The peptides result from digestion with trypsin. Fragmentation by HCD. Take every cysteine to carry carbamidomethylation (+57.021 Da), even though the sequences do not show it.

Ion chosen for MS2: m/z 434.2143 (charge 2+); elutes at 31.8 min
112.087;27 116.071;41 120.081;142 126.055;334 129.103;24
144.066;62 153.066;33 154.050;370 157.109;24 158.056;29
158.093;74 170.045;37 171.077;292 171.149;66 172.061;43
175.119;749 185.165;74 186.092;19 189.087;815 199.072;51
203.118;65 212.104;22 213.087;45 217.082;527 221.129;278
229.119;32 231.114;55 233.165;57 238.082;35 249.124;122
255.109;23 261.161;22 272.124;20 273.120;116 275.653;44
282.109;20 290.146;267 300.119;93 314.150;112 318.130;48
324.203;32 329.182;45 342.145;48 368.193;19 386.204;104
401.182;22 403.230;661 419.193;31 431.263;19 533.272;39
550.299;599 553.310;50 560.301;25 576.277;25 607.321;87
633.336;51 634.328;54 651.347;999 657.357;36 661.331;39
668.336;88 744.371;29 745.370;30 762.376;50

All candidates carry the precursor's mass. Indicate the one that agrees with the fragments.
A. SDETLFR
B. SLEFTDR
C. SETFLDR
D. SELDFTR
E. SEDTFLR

It is C, SETFLDR. In terms of matched b and y ions, the counts are 1 for A, 2 for B, 8 for C, 3 for D and 3 for E.

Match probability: 0.99
Matched peaks: immonium R-NH3 = 112.087, immonium F = 120.081, y1-H2O = 157.109, y1-NH3 = 158.093, y1 = 175.119, a2 = 189.087, b2-H2O = 199.072, b2 = 217.082, int. TF-CO = 221.129, int. LD = 229.119, int. TF-H2O = 231.114, int. FL-CO = 233.165, int. TF = 249.124, int. FL = 261.161, y2-NH3 = 273.120, y4++ = 275.653, y2 = 290.146, b3-H2O = 300.119, b3 = 318.130, y3-NH3 = 386.204, y3 = 403.230, y4-NH3 = 533.272, y4 = 550.299, y5-H2O = 633.336, y5 = 651.347, y6-H2O = 762.376